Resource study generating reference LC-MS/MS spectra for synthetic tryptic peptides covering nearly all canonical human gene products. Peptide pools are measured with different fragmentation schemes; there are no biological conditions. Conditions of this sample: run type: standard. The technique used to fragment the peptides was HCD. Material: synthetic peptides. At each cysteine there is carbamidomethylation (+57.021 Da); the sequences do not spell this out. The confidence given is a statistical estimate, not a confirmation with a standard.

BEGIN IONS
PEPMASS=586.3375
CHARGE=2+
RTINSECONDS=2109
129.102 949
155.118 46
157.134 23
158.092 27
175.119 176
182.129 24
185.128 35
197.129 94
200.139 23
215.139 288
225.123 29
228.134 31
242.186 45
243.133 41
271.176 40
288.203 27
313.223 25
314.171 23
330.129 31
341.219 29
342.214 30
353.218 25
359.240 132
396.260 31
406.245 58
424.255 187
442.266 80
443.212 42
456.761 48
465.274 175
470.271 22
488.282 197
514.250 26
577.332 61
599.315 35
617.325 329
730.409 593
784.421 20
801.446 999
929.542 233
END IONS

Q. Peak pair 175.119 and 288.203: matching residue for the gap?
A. Peak-to-peak difference 113.084; matches leucine or isoleucine (L/I), residue mass 113.084.

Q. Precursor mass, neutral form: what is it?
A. Neutral mass: 1170.660 Da; formula: (m/z − 1.00728) × 2.

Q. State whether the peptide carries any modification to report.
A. No reportable modification.

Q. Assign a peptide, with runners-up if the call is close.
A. ELKALEEALR
Confidence: 0.99

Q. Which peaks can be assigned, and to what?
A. {"y1+": 175.119, "y2+": 288.203, "y3+": 359.240, "y4+": 488.282, "y5+": 617.325, "y6+": 730.409, "y7+": 801.446, "y8+": 929.542, "y8++": 465.274, "b2+": 243.133, "b4+": 442.266, "y1-NH3+": 158.092, "y2-NH3+": 271.176, "y3-NH3+": 342.214, "y4-H2O+": 470.271, "y5-H2O+": 599.315, "y7-NH3+": 784.421, "y8-NH3++": 456.761, "b2-H2O+": 225.123, "b3-H2O+": 353.218, "b4-H2O+": 424.255, "a2+": 215.139, "precursor-H2O++": 577.332, "internal-AL-CO": 157.134, "internal-AL": 185.128, "internal-KA": 200.139, "internal-LK": 242.186, "internal-LKA": 313.223, "internal-ALE": 314.171, "internal-EEA": 330.129, "internal-ALEE": 443.212}

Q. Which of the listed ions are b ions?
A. b2 and b4.

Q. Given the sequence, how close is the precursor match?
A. The calculated m/z comes out at 586.3377, for an error of -0.3 ppm.

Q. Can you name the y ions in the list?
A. y1, y2, y3, y4, y5, y6, y7 and y8.